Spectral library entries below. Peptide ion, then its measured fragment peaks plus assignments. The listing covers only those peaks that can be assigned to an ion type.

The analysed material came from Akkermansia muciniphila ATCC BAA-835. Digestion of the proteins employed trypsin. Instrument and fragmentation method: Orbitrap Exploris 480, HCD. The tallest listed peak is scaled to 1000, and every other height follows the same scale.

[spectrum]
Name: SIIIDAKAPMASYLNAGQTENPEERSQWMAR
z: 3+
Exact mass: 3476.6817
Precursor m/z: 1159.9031
159.0914   49 Imm-W
169.0969   21 int. AP
173.1283   82 a2
175.1189   37 y1
200.1389   34 int. AK
201.1233   145 b2
300.1562   26 int. IDA
314.2071   272 b3
315.1665   27 int. DAK
342.2024   74 int. IID
386.2013   24 int. DAKA
413.2405   23 int. IIDA
427.2917   45 b4
428.2502   20 int. IDAK
467.7385   23 y7(2+)
524.3094   22 b5-H2O
532.2581   29 y8(2+)
542.3169   84 b5
585.3621   22 a6
595.3391   41 b6-H2O
613.3566   87 b6
702.3272   40 y11(2+)
741.4497   35 b7
794.4740   79 b8-H2O
812.4874   338 b8
945.4356   21 y16(2+)
1002.4593   19 y17(2+)
1055.5068   54 y28(3+)
1058.9962   20 y18(2+)
1093.2015   63 y29(3+)
1111.6261   43 b11
1153.8964   38 p-H2O(3+)
1184.0436   48 y20(2+)
1219.5551   42 y21(2+)
1285.0918   24 y22(2+)
1325.1073   36 y23-NH3(2+)
1333.6144   1000 y23(2+)
1369.1345   507 y24(2+)
1433.1775   160 y25(2+)
1468.7037   102 y26(2+)
1517.7078   22 y27-NH3(2+)
1526.2091   161 y27(2+)
1582.7528   70 y28(2+)
Confidence: very high, 99%

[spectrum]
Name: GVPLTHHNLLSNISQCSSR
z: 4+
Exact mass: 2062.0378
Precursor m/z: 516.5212
101.0710   42 Imm-Q
129.1021   1000 a2
157.0975   46 b2
281.6237   26 y5-H2O(2+)
315.1674   24 int. LSN
349.1824   49 y3
452.1919   176 y4
485.2666   43 b9(2+)
541.8093   61 b10(2+)
563.2242   44 y5-NH3
576.8154   39 b11-NH3(2+)
580.2466   189 y5
585.3181   27 b11(2+)
633.3422   63 b12-H2O(2+)
642.3442   102 b12(2+)
667.2817   185 y6
981.4395   26 y9
Confidence: high, 90%